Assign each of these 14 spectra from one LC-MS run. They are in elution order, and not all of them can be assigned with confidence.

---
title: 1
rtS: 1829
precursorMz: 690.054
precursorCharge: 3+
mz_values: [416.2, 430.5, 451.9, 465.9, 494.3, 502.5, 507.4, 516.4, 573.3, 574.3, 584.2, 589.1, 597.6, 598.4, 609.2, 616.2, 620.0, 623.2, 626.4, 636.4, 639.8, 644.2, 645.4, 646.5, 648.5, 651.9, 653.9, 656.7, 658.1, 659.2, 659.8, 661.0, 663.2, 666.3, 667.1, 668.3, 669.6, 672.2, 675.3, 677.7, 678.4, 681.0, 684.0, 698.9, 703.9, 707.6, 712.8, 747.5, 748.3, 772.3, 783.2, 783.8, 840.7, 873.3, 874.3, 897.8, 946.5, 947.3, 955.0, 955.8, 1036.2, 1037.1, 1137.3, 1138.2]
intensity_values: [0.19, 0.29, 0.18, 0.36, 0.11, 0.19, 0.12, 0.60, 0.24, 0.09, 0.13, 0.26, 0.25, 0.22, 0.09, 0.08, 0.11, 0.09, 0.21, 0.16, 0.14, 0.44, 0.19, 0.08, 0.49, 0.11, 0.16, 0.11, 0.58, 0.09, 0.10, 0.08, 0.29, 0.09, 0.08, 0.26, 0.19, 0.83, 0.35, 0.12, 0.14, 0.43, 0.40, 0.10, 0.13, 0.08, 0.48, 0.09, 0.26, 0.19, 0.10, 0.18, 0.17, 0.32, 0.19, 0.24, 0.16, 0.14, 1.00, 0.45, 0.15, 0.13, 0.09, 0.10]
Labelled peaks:
* 465.9 = b5^2+
* 516.4 = b6^2+
* 573.3 = y5
* 574.3 = y5 iso1
* 626.4 = b2-H2O or y6-H2O
* 644.2 = y6
* 645.4 = y6 iso1
* 648.5 = b8^2+
* 712.8 = y13^2+ or b9^2+
* 772.3 = y7
* 873.3 = y8
* 874.3 = y8 iso1
* 1036.2 = y9
* 1137.3 = y10
Possible identities: {"[TMT6plex]-K[TMT6plex]GSQATYTQAANNVR selected as M+1": 0.99}
Species: Homo sapiens
Neutral mass: 2067.140 Da (M+1 peak)
Residues the ladder does not order: K1-A5, A11-R15

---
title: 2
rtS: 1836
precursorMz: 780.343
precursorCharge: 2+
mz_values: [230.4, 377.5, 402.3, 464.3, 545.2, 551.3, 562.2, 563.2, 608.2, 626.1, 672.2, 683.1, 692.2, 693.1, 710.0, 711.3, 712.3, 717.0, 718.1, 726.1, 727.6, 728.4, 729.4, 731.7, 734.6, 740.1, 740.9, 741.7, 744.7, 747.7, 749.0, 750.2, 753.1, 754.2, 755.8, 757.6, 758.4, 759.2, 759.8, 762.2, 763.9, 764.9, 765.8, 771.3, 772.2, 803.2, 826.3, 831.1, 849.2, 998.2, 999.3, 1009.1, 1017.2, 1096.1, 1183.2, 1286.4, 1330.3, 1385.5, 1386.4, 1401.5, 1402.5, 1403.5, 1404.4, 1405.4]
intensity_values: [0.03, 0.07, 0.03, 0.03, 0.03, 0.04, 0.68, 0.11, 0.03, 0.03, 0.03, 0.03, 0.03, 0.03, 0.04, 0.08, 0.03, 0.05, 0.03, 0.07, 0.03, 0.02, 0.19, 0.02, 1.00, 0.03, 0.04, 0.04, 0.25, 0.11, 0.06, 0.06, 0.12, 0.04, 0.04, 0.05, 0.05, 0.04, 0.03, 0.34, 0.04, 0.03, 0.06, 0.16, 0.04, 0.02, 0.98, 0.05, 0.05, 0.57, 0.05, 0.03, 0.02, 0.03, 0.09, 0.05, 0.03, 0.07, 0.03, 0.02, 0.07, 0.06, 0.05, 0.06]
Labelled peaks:
* 402.3 = y4
* 464.3 = b2
* 545.2 = y5-NH3
* 551.3 = b3
* 562.2 = y5
* 563.2 = y5 iso1
* 693.1 = b4-H2O
* 711.3 = b4
* 712.3 = b4 iso1
* 734.6 = y7
* 771.3 = prec-H2O^2+
* 826.3 = b5
* 849.2 = y8
* 998.2 = b7
* 999.3 = b7 iso1
* 1183.2 = y11
* 1286.4 = b10
* 1385.5 = b11
* 1386.4 = b11 iso1
Possible identities: {"[TMT6plex]-FSSC[Carbamidomethyl]N[Deamidated]GDC[Carbamidomethyl]GAVR": 0.99}
Species: Homo sapiens
Neutral mass: 1558.671 Da
Residues the ladder does not order: G6-D7, G9-A10

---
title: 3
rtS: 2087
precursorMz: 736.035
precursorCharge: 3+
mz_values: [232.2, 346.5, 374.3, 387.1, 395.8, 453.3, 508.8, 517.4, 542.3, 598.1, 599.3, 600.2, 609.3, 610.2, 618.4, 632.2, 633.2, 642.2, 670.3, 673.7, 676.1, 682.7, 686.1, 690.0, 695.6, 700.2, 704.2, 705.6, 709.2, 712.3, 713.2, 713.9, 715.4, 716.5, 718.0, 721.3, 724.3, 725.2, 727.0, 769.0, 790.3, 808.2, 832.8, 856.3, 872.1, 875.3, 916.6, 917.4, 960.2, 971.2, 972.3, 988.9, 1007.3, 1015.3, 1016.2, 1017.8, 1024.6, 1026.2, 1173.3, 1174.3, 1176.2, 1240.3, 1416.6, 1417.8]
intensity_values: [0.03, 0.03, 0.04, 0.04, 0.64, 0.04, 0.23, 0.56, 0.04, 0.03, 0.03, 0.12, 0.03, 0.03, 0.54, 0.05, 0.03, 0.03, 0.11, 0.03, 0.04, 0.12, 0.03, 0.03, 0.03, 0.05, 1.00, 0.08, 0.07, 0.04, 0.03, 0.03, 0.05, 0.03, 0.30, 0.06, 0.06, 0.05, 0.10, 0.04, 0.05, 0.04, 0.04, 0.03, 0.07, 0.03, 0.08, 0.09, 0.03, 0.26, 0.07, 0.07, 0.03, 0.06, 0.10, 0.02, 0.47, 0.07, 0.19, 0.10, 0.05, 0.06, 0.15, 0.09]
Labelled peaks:
* 395.8 = y5^2+
* 517.4 = y7^2+
* 542.3 = b4
* 599.3 = b5
* 618.4 = y9^2+
* 670.3 = b6
* 715.4 = y4-H2O
* 716.5 = y4-H2O iso1
* 769.0 = y11^2+
* 790.3 = y5
* 832.8 = y13^2+
* 856.3 = b7
* 917.4 = y15^2+
* 971.2 = b8
* 972.3 = b8 iso1
* 1016.2 = b16^2+
* 1173.3 = b10
* 1174.3 = b10 iso1
* 1416.6 = b12
Possible identities: {"[TMT6plex]-GSPAGAWDSDQN[Deamidated]GNSK[TMT6plex]R": 0.98}
Species: Homo sapiens
Neutral mass: 2205.083 Da
Residues the ladder does not order: G1-S2, P3-A4, S9-D10, Q11-N12, G13-K16

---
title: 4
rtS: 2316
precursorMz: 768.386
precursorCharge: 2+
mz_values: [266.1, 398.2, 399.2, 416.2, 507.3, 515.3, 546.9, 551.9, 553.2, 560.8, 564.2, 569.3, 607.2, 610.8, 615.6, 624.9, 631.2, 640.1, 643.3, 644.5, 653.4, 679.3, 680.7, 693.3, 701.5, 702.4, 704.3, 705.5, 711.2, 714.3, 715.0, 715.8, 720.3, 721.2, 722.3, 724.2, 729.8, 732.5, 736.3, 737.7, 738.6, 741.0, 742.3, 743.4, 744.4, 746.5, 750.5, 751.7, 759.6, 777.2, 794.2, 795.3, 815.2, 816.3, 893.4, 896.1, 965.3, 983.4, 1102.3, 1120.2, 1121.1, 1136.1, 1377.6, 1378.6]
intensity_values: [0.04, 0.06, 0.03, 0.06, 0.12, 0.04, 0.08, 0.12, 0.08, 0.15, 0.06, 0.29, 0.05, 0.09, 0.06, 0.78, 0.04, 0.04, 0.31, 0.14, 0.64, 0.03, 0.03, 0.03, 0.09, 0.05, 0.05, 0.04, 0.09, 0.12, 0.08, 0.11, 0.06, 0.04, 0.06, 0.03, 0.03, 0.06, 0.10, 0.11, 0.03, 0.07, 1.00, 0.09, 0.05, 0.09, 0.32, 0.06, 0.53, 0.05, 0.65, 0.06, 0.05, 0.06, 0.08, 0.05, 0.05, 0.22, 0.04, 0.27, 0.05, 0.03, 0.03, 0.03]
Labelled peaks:
* 416.2 = y4
* 551.9 = b10-H2O^2+
* 553.2 = y5
* 560.8 = b10^2+
* 624.9 = b11^2+
* 640.1 = y6
* 643.3 = b5
* 644.5 = b5 iso1
* 653.4 = b12^2+
* 714.3 = a6
* 724.2 = b6-H2O
* 742.3 = b6
* 743.4 = b6 iso1
* 759.6 = prec-H2O^2+
* 777.2 = y8-NH3
* 794.2 = y8
* 795.3 = y8 iso1
* 893.4 = y9
* 983.4 = b9
Possible identities: {"[TMT6plex]-GLGGEVPGSHQGPD": 0.99}
Species: Homo sapiens
Neutral mass: 1534.757 Da
Residues the ladder does not order: G1-E5, P7-G8, P13-D14

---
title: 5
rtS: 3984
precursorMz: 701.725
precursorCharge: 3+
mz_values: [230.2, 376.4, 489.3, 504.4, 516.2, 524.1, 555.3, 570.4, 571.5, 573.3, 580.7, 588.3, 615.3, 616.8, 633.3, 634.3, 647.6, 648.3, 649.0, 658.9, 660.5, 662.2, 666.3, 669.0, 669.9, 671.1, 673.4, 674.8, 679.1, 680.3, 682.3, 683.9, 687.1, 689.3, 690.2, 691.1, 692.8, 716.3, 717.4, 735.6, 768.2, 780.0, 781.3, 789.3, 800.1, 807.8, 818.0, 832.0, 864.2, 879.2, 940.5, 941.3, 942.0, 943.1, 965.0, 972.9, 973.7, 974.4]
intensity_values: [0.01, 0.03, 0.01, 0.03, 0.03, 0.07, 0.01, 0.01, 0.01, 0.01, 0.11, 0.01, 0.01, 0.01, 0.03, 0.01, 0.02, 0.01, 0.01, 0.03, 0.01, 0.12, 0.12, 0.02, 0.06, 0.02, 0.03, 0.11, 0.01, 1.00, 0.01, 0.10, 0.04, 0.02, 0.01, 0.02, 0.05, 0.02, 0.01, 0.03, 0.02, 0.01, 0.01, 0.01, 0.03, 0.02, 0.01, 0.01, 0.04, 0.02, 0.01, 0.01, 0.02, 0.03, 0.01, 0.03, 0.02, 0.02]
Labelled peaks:
* 376.4 = y1
* 504.4 = y2
* 524.1 = b5^2+
* 580.7 = b6^2+
* 633.3 = y3
* 634.3 = y3 iso1
* 662.2 = b7^2+
* 683.9 = y9-H2O^2+
* 692.8 = y9^2+
* 735.6 = b8^2+
* 800.1 = b9^2+
* 864.2 = b10^2+
Possible identities: {"[TMT6plex]-K[TMT6plex]MAQELYM[Oxidation]EQK[TMT6plex] selected as M+1": 0.95}
Species: Homo sapiens
Neutral mass: 2102.153 Da (M+1 peak)
Residues the ladder does not order: K1-M2, A3-E5

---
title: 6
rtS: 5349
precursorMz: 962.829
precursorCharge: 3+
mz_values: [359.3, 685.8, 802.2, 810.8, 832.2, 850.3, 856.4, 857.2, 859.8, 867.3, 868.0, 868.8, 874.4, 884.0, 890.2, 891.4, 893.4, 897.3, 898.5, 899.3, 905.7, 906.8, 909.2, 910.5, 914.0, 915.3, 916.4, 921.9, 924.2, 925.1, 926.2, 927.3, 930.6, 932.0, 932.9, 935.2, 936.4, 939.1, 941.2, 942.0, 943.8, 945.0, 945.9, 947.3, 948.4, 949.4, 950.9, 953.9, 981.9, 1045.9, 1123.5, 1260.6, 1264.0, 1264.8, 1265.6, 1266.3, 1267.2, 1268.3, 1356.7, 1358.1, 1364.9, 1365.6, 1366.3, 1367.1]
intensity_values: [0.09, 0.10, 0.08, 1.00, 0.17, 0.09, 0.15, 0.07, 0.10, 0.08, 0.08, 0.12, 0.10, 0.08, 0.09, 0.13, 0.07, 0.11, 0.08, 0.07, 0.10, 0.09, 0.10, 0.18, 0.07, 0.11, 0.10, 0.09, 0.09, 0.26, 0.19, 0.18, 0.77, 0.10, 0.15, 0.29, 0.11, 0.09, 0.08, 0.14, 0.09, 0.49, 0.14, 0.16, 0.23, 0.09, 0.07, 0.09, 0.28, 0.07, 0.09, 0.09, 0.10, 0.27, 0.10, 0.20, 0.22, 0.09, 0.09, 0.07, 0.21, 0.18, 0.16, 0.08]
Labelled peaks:
* 359.3 = y3
* 810.8 = y13^2+
* 856.4 = b11^2+
* 868.0 = y14^2+
* 890.2 = y8
* 909.2 = b6-NH3
* 947.3 = y9
* 1123.5 = y19^2+
* 1260.6 = y21^2+
* 1264.8 = b19^2+
* 1267.2 = b9
* 1268.3 = b9 iso1
* 1356.7 = b21^2+
Possible identities: {"[TMT6plex]-HC[Carbamidomethyl]NN[Deamidated]GIPEDSK[TMT6plex]VEGPAFTDAIR": 0.60, "[TMT6plex]-HC[Carbamidomethyl]NNGIPEDSK[TMT6plex]VEGPAFTDAIR selected as M+1": 0.15, "[TMT6plex]-HC[Carbamidomethyl]N[Deamidated]NGIPEDSK[TMT6plex]VEGPAFTDAIR": 0.10}
Species: Homo sapiens
Neutral mass: 2885.465 Da

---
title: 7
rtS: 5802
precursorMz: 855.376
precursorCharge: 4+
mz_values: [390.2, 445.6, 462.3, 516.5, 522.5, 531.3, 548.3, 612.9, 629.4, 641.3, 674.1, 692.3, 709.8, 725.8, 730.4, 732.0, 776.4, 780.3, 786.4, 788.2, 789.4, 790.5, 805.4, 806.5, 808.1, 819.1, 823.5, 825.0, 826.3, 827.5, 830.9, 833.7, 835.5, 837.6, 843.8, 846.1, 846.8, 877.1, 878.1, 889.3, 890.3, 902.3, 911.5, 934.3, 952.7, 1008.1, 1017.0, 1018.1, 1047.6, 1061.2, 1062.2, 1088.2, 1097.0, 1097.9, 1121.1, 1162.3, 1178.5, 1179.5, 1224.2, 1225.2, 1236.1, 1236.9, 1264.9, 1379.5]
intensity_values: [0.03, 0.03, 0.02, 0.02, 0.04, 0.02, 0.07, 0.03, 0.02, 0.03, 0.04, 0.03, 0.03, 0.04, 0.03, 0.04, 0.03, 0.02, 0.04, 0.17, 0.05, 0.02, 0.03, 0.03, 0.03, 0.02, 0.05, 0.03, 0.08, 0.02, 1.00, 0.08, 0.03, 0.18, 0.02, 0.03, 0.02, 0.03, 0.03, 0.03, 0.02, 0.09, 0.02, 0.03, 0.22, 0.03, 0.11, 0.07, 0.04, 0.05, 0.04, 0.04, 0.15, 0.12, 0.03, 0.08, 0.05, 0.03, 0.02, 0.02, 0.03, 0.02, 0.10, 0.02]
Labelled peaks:
* 390.2 = b1
* 641.3 = b4
* 788.2 = y13^2+ or b5
* 837.6 = y14^2+
* 902.3 = y15^2+
* 952.7 = y16^2+
* 1017.0 = y17^2+
* 1097.0 = y18^2+
* 1178.5 = y19^2+
* 1236.1 = y20^2+
* 1264.9 = y21^2+
Possible identities: {"[TMT6plex]-C[Carbamidomethyl]PPGFTGDYC[Carbamidomethyl]ETEVDLC[Carbamidomethyl]YSRPC[Carbamidomethyl]GPHGR selected as M+2": 0.99}
Species: Homo sapiens
Neutral mass: 3417.475 Da (M+2 peak)
Residues the ladder does not order: P2-G4, F5-T6, V14-R27

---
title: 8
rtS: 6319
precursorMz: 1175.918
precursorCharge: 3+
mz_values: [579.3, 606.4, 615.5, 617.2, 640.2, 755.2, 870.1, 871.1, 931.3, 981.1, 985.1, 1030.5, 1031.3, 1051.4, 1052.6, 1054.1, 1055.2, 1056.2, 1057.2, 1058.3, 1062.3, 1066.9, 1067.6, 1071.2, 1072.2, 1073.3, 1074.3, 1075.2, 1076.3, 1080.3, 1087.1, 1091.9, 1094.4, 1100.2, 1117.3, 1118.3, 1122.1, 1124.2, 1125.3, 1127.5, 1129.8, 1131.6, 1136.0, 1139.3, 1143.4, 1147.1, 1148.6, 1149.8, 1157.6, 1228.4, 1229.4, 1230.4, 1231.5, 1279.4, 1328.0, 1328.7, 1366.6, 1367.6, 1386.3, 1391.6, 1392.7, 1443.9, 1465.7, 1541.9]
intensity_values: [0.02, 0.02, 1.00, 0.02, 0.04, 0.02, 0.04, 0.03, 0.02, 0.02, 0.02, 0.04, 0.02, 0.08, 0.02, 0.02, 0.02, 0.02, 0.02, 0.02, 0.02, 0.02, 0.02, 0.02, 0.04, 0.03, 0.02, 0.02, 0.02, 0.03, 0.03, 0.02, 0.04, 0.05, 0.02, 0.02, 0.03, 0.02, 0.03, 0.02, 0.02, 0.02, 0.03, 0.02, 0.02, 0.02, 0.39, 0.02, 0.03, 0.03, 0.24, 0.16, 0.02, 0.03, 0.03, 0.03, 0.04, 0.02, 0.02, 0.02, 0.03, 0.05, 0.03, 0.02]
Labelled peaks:
* 615.5 = b9^2+
* 640.2 = y5
* 755.2 = y6
* 1030.5 = b18^2+
* 1051.4 = y19^2+
* 1100.2 = y20^2+
* 1148.6 = y21^2+
* 1229.4 = b9
* 1230.4 = b9 iso1
* 1366.6 = y11
* 1367.6 = y11 iso1
* 1465.7 = y12
Possible identities: {"[TMT6plex]-GGAVGGEK[TMT6plex]DPPPPGTQGVVYFADDDNTYSR selected as M+1": 0.90}
Species: Homo sapiens
Neutral mass: 3524.732 Da (M+1 peak)
Residues the ladder does not order: G1-D9, P12-V18, Y20-D24, N26-R30

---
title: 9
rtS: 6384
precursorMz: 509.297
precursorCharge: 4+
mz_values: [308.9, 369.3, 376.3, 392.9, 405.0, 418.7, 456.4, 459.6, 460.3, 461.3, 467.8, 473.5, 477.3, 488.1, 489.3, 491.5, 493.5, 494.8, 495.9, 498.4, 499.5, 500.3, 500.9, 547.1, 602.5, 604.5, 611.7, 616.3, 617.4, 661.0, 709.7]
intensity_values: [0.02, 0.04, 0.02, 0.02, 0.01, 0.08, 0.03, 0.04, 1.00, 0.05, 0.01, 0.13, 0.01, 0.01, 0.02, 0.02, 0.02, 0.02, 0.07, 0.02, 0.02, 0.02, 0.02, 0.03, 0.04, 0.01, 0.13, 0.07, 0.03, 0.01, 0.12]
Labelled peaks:
* 456.4 = b2
* 473.5 = y10^3+
* 547.1 = y7^2+
* 611.7 = y8^2+
* 616.3 = b3
* 617.4 = b3 iso1
* 709.7 = y10^2+
Possible identities: {"[TMT6plex]-LLC[Carbamidomethyl]PVETHHIDIK[TMT6plex] selected as M+1": 0.99}
Species: Homo sapiens
Neutral mass: 2033.159 Da (M+1 peak)
Residues the ladder does not order: L1-L2, P4-V5, T7-K13

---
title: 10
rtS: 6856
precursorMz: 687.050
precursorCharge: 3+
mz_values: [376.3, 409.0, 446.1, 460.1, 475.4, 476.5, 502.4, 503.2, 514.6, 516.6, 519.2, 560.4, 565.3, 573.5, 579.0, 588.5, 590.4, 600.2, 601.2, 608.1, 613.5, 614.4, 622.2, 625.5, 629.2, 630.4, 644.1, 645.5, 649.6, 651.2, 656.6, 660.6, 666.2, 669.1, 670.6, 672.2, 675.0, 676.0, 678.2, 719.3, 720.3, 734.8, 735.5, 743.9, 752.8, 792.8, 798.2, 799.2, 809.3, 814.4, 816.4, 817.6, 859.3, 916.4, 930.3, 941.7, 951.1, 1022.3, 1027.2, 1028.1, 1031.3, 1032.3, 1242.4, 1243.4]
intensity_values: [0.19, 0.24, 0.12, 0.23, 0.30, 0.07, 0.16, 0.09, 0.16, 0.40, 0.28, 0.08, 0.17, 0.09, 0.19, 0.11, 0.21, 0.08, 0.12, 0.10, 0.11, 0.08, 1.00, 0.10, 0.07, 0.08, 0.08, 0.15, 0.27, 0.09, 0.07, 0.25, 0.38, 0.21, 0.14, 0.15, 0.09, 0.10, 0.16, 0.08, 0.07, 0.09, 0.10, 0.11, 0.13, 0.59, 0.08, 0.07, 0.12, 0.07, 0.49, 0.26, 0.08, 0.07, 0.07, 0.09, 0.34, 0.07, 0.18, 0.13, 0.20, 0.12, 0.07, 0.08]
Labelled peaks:
* 376.3 = y1
* 409.0 = y5^2+
* 460.1 = b5^2+
* 475.4 = y2
* 476.5 = y2 iso1
* 514.6 = y7^2+
* 516.6 = b6^2+
* 565.3 = b7^2+
* 590.4 = y3
* 622.2 = b8^2+
* 630.4 = b3
* 651.2 = y9^2+
* 670.6 = b9^2+
* 719.3 = y4
* 734.8 = b10^2+
* 792.8 = b11^2+
* 816.4 = y5
* 817.6 = y5 iso1
* 930.3 = y6
* 1242.4 = b8
Possible identities: {"[TMT6plex]-RLMQC[Carbamidomethyl]LPNPEDVK[TMT6plex] selected as M+1": 0.90}
Species: Homo sapiens
Neutral mass: 2058.128 Da (M+1 peak)
Residues the ladder does not order: R1-M3

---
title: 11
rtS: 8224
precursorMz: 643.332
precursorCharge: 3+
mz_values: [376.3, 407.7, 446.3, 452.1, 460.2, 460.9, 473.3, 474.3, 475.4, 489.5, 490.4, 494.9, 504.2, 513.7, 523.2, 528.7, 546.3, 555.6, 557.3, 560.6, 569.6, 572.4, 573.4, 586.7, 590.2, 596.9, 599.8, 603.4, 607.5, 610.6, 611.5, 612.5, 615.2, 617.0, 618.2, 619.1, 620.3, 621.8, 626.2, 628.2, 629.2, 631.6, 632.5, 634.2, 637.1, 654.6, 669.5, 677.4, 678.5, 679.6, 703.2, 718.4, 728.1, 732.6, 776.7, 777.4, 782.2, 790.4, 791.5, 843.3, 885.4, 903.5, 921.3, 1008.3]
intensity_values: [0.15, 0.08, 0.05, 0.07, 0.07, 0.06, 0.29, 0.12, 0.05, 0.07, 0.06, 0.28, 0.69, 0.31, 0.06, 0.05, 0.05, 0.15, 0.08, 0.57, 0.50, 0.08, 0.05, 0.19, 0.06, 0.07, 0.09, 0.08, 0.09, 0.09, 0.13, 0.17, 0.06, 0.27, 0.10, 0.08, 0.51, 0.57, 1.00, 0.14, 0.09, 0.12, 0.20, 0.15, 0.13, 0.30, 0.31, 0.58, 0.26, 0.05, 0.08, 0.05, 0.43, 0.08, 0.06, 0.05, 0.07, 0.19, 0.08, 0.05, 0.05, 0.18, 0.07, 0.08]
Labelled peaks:
* 376.3 = y1
* 473.3 = b2-H2O
* 474.3 = b2-H2O iso1
* 494.9 = b6-H2O^2+
* 504.2 = b6^2+
* 569.6 = b7^2+
* 603.4 = y3-NH3
* 620.3 = y3
* 626.2 = b8^2+
* 637.1 = prec-H2O^3+
* 654.6 = b9^2+
* 677.4 = y4
* 678.5 = y4 iso1
* 782.2 = b4
* 790.4 = y5
* 791.5 = y5 iso1
Possible identities: {"[TMT6plex]-NFMC[Carbamidomethyl]HSMLGPFK[TMT6plex] selected as M+1": 0.98}
Species: Homo sapiens
Neutral mass: 1926.974 Da (M+1 peak)
Residues the ladder does not order: N1-C4, H5-S6, P10-F11

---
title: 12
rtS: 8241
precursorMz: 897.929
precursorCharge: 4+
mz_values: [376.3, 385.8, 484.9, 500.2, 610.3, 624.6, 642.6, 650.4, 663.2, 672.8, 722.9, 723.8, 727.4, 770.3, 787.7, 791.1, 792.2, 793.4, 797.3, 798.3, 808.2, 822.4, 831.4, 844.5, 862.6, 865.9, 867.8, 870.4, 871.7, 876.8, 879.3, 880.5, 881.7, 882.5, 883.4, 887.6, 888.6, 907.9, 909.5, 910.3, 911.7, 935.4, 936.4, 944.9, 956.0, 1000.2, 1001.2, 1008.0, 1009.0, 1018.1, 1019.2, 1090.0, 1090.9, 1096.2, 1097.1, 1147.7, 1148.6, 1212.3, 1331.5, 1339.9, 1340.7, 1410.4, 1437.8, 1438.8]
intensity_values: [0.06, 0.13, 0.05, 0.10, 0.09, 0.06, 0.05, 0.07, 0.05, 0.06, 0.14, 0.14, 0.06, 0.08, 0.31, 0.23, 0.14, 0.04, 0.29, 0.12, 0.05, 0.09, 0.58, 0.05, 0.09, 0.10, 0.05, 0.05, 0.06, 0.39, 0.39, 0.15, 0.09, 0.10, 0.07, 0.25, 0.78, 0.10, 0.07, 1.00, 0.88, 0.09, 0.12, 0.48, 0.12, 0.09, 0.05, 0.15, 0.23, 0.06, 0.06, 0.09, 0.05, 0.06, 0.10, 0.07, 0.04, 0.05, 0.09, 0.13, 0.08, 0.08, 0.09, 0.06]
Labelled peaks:
* 376.3 = y1
* 385.8 = y4^2+
* 484.9 = y6^2+
* 610.3 = y3
* 642.6 = y9^2+
* 650.4 = b3
* 672.8 = y15^3+
* 722.9 = y10^2+
* 770.3 = y4
* 787.7 = y11^2+
* 797.3 = b4
* 798.3 = b4 iso1
* 887.6 = y13^2+ or y21-H2O^3+
* 907.9 = b13^2+
* 910.3 = b5
* 935.4 = y14-H2O^2+
* 944.9 = y14^2+
* 1008.0 = b15^2+
* 1090.0 = y16^2+
* 1212.3 = y18^2+
* 1339.9 = y21^2+
Possible identities: {"[TMT6plex]-EQYFIPGTEDYQLNSEC[Carbamidomethyl]NSDVVC[Carbamidomethyl]PHK[TMT6plex] selected as M+1": 0.75, "[TMT6plex]-EQYFIPGTEDYQLN[Deamidated]SEC[Carbamidomethyl]NSDVVC[Carbamidomethyl]PHK[TMT6plex]": 0.10, "[TMT6plex]-EQYFIPGTEDYQLNSEC[Carbamidomethyl]N[Deamidated]SDVVC[Carbamidomethyl]PHK[TMT6plex]": 0.10}
Species: Homo sapiens
Neutral mass: 3587.687 Da (M+1 peak)

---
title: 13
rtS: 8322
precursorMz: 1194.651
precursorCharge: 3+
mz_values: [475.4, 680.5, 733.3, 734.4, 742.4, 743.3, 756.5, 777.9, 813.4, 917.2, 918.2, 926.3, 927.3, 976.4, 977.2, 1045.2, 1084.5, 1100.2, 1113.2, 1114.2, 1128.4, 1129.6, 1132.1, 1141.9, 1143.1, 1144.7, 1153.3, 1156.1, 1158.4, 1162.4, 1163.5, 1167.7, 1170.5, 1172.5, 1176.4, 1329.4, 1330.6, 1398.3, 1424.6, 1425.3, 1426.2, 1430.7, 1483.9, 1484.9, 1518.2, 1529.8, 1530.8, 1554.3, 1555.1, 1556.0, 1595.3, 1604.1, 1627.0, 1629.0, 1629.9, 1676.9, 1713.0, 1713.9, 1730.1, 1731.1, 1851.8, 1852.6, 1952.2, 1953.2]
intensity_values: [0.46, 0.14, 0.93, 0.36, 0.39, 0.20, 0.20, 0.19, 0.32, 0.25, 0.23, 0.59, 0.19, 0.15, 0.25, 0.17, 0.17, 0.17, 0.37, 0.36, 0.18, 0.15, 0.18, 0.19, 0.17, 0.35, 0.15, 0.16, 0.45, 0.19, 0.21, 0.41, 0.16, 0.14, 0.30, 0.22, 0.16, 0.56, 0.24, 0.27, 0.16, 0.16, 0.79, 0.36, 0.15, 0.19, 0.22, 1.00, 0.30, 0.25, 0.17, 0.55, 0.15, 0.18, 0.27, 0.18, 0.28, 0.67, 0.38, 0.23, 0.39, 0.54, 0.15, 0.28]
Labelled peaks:
* 475.4 = y2
* 733.3 = b5
* 734.4 = b5 iso1
* 742.4 = y9^2+
* 977.2 = y14^2+
* 1398.3 = b23^2+
* 1424.6 = y23^2+
* 1430.7 = b12
* 1483.9 = y9
* 1484.9 = y9 iso1
* 1518.2 = y25^2+
* 1529.8 = b13
* 1530.8 = b13 iso1
* 1554.3 = b26^2+
* 1629.0 = b14
* 1730.1 = b15
* 1731.1 = b15 iso1
* 1851.8 = y13
* 1852.6 = y13 iso1
* 1953.2 = y14
Possible identities: {"[TMT6plex]-YGPGEPSPVSETVVTPEAAPEK[TMT6plex]NPVDVK[TMT6plex] selected as M+1": 0.99}
Species: Homo sapiens
Neutral mass: 3580.931 Da (M+1 peak)
Residues the ladder does not order: Y1-P3, G4-E5, P6-T12, P16-A19, P20-N23, P24-D26, V27-K28

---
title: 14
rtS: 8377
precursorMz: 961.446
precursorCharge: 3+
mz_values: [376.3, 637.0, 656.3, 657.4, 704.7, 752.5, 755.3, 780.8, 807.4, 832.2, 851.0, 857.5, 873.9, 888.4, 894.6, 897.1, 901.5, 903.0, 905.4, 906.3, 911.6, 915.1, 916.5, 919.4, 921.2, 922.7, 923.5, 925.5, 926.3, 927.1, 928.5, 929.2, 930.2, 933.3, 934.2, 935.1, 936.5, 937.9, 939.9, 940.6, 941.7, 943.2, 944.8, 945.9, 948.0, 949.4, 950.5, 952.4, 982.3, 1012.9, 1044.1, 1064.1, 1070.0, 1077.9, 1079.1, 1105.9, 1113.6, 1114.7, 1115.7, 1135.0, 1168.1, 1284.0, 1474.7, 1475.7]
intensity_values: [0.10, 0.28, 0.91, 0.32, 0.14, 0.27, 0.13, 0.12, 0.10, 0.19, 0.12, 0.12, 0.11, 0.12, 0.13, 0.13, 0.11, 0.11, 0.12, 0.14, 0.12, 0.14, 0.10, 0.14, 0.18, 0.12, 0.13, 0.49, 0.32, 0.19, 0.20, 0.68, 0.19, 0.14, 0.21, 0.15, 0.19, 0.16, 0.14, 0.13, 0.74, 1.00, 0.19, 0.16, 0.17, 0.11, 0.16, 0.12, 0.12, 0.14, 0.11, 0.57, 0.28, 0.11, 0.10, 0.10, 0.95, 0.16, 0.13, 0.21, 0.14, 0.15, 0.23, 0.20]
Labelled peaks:
* 656.3 = y6
* 657.4 = y6 iso1
* 704.7 = y12^2+
* 755.3 = y7
* 901.5 = y8-NH3
* 916.5 = b14-H2O^2+
* 925.5 = b14^2+
* 982.3 = b15^2+
* 1064.1 = b16^2+
* 1113.6 = b17^2+
* 1474.7 = b11
* 1475.7 = b11 iso1
Possible identities: {"[TMT6plex]-YADIESSNYMAPYDNYVPSAPER selected as M+1": 0.60}
Neutral mass: 2881.316 Da (M+1 peak)

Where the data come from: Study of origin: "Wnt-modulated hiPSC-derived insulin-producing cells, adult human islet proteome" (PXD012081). This one is from Homo sapiens. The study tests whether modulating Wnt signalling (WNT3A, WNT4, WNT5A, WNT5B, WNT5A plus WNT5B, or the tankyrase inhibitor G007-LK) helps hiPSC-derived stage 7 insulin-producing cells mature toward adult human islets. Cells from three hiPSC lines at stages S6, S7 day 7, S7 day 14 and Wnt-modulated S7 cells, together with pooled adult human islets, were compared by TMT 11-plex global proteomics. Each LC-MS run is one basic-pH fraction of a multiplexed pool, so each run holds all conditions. Experimental condition: run type: fraction series; material: hiPSC-derived pancreatic endocrine cells and adult pancreatic islets (mixed in TMT pool); extract: basic pH reversed-phase peptide fraction. Peptides were produced with trypsin as the protease. Run on Orbitrap Fusion, fragmented with CID. Low-resolution MS/MS; allow 0.5 m/z on fragment masses.